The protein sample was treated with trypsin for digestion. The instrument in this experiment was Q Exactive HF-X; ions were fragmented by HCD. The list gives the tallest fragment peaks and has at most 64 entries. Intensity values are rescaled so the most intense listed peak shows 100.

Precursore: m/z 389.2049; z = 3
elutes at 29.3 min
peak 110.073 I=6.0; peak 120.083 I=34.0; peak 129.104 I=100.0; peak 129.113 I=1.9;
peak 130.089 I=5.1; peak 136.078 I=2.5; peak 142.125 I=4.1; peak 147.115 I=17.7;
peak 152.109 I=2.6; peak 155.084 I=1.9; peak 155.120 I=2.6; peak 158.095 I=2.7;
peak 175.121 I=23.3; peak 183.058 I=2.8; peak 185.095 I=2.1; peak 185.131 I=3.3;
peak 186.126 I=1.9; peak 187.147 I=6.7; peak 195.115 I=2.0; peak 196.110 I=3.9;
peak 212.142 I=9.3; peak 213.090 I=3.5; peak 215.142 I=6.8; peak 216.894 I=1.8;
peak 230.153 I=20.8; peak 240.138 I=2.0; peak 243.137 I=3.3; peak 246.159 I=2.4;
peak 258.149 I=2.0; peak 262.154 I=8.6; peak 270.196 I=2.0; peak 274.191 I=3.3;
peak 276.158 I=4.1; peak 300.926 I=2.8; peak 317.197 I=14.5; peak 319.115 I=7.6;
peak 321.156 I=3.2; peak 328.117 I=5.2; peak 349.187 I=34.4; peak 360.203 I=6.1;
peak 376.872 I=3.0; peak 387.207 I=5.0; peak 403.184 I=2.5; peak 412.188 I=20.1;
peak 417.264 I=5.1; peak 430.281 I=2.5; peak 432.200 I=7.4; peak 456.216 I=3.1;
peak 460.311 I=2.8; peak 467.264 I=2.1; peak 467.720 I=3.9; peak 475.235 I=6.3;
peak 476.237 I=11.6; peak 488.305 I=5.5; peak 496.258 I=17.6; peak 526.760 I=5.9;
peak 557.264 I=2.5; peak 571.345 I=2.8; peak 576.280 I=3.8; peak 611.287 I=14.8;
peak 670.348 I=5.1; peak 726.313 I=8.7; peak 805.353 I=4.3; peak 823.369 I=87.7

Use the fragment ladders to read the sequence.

The precursor at m/z 389.2049, charge 3+, has a neutral mass of 1164.593 Da.

y series, read from the C-terminus, beginning at water plus a proton (19.018):
y1 175.121: +156.103 = R
y2 262.154: +87.033 = S
y3 349.187: +87.033 = S
y4 496.258: +147.071 = F
y5 611.287: +115.029 = D
y6 726.313: +115.026 = D
y7 823.369: +97.056 = P
Subtracting the last y ion from MH+: 342.23 = a gap of unknown composition

b fragments, read from the N-terminus, starting with one proton (1.007):
b2 215.142: +214.135 = a gap that could be L/I + T
b(n) 670.348: +455.206 = a gap of unknown composition

Given the precursor mass, the b ion at 215.142 and the y ion at 823.369 break bonds that are 128.10 apart: K

Putting the steps together: <gap 214.135>KPDDFSSR. This is not a full sequence.

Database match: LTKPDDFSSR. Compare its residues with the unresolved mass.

LT accounts for the 214.135 gap (calc. 214.132).
Calculated mass 1164.578 Da; observed 1164.593 Da.

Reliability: almost certain, 99%
Identified fragments: 120.083 -> imm(F) | 158.095 -> y1-NH3 | 175.121 -> y1 | 185.095 -> PD-CO internal | 187.147 -> a2 | 212.142 -> TK-H2O internal | 213.090 -> PD internal | 215.142 -> b2 | 230.153 -> TK internal | 262.154 -> y2 | 328.117 -> PDD internal | 349.187 -> y3 | 403.184 -> y7-H2O++ | 412.188 -> y7++ | 456.216 -> KPDD internal | 467.720 -> y8-NH3++ | 476.237 -> y8++ | 496.258 -> y4 | 526.760 -> y9++ | 611.287 -> y5 | 670.348 -> b6 | 726.313 -> y6 | 805.353 -> y7-H2O | 823.369 -> y7